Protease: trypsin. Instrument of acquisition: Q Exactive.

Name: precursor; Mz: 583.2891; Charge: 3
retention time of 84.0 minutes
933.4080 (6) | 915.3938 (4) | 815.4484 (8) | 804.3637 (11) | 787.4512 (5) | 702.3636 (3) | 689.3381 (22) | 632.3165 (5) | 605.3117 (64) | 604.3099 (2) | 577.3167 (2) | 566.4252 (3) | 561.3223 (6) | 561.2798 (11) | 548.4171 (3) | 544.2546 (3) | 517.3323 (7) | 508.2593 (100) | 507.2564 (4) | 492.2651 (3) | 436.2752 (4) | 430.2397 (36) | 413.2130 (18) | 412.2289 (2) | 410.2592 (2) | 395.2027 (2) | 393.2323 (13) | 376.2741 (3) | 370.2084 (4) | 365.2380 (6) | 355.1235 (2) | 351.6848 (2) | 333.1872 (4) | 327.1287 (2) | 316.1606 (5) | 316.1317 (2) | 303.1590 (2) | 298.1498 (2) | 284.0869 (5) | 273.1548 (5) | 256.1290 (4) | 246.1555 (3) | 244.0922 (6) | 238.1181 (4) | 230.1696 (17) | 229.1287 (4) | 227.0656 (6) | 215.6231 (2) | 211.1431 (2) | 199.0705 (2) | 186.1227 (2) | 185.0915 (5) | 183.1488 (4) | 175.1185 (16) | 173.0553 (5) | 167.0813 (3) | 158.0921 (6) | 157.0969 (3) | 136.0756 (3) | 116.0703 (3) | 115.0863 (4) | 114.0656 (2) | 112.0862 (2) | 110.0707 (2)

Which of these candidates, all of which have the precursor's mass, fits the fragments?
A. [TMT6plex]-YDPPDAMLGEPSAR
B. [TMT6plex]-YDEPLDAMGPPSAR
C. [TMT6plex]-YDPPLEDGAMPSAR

Answer C: [TMT6plex]-YDPPLEDGAMPSAR. Matched b and y ion counts: 9 for A, 7 for B and 15 for C.

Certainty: very strong, 99%
Fragment annotation:
508.26 → b2
605.31 → b3
430.24 → y4
689.34 → y7
413.21 → y4-NH3
230.17 → whole tag
175.12 → y1
393.23 → b1
561.28 → y5
804.36 → y8
815.45 → b5
933.41 → y9
158.09 → y1-NH3
365.24 → a1
244.09 → internal DGA
173.06 → internal DG
316.16 → y3-NH3
185.09 → internal PS
632.32 → y6
787.45 → a5
229.13 → y2-NH3
256.13 → internal PSA
333.19 → y3
238.12 → internal PSA-H2O
183.15 → internal PL-CO
915.39 → y9-H2O
136.08 → immonium Y
167.08 → internal PS-H2O
246.16 → y2
157.10 → internal PS-CO
702.36 → b4
544.25 → y5-NH3
211.14 → internal PL
412.23 → y4-H2O
112.09 → immonium R-NH3
577.32 → a3
316.13 → internal MPS
215.62 → y4++